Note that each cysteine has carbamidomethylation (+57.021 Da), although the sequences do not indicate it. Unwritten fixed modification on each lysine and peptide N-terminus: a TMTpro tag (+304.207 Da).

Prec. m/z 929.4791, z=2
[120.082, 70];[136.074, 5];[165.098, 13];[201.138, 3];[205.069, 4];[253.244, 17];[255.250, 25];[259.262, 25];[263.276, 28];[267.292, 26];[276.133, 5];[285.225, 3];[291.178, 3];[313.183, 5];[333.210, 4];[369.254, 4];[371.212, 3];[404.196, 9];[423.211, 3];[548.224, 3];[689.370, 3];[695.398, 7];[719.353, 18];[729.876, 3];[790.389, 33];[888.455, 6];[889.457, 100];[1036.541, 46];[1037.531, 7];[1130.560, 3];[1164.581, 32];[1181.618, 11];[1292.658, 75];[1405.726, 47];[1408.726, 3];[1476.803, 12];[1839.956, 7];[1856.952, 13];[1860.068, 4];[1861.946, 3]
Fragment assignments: 120.082 is imm. F, 136.074 is imm. Y, 276.133 is int(FQ), 719.353 is b4, 790.389 is b5, 889.457 is b6, 1164.581 is b8, 1405.726 is b10
Assignment: SPDDAVFQQIALSY - confident
Modified residues: only the fixed ones | Molecular formula: C78[13C]7H129N17[15N]2O27 | Calculated monoisotopic mass: 1856.9481 Da | Mass error: -2.4 ppm | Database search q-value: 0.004 | Neutral mass: 1856.944 Da | Order taken from the database: S1-D4, F7-Q8, Q9-I10, A11-Y14

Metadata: Species: Cricetulus griseus. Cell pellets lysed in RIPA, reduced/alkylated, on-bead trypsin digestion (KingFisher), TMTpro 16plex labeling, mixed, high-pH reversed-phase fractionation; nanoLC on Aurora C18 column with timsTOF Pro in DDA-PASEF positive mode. Recorded for this sample: run type: fraction series; strain: CHO-K1 GS; material: cells; extract: tryptic peptides, high pH reversed-phase fraction; fraction: fraction 2. Digestion was done with trypsin. Measurements were performed with timsTOF Pro as the instrument.